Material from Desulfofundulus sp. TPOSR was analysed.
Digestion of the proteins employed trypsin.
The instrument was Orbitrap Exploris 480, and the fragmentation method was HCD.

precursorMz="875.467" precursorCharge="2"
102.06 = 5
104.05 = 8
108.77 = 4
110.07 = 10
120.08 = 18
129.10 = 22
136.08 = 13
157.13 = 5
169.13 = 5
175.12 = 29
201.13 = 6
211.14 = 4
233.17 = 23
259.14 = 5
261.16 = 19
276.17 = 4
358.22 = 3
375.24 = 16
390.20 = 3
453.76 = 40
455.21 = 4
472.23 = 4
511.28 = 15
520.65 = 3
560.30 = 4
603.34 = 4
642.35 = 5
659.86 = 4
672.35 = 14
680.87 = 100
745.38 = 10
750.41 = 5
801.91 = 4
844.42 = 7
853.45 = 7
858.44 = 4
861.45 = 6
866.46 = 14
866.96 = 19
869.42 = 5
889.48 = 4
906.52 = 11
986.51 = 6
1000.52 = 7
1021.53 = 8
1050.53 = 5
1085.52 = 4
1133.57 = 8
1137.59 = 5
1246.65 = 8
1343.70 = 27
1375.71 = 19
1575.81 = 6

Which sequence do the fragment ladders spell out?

Precursor at m/z 875.467 and 2+, hence neutral mass 1748.919 Da.

Series: y; read from: C-terminus; start: water plus a proton (19.018):
y1 175.12: +156.10 = R
y2 276.17: +101.05 = T
y3 375.24: +99.07 = V
y5 603.34: +228.10 = a gap that could be D + L/I, or E + V, or M + P, or N + N
y6 750.41: +147.07 = F
y7 906.52: +156.11 = R
y8 1021.53: +115.01 = D
What remains between the final y ion and the whole peptide (MH+)? 728.40 = a gap that this step does not resolve

Here is the b series, read from the N-terminus and starting from a proton (1.007):
b2 261.16: +260.15 = a gap that could be F + L/I
b3 390.20: +129.04 = E
b? 844.42: +454.22 = a gap that this step does not resolve
b? 1000.52: +156.10 = R
b? 1246.65: +246.13 = a gap that could be F + V
b? 1375.71: +129.06 = E
b? 1575.81: +200.10 = a gap that could be L/I + S, or T + V
Interval from the last b ion to the full peptide (MH+ less H2O): 156.11 = R

Across the two ladders, b 390.20 to the complement of y 1021.53: 339.20 = a gap that this step does not resolve
Across the two ladders, b 1246.65 to the complement of y 603.34: 99.06 = V

So far the sequence reads [260.15 Da]E[339.20 Da]DRFVEVTR, with masses in place of the unread parts.

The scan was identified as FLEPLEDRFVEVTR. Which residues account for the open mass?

Gap 260.15 -> FL (260.152)
Gap 339.20 -> PLE (339.179)
Whole peptide: calculated 1748.910 Da, measured 1748.919.

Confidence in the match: firm, 99%
Labelled peaks: 175.12: y1 | 276.17: y2 | 375.24: y3 | 603.34: y5 | 750.41: y6 | 906.52: y7 | 453.76: y7(2+) | 1021.53: y8 | 511.28: y8(2+) | 680.87: y11(2+) | 745.38: y12(2+) | 261.16: b2 | 390.20: b3 | 844.42: b7 | 1000.52: b8 | 1246.65: b10 | 1375.71: b11 | 1575.81: b13 | 259.14: y2-NH3 | 889.48: y7-NH3 | 1133.57: y9-NH3 | 1343.70: y11-NH3 | 672.35: y11-NH3(2+) | 233.17: a2 | 866.46: prec-H2O(2+) | 866.96: prec-NH3(2+) | 201.13: int. VT | 211.14: int. PL | 455.21: int. PLED | 102.06: E immonium | 120.08: F immonium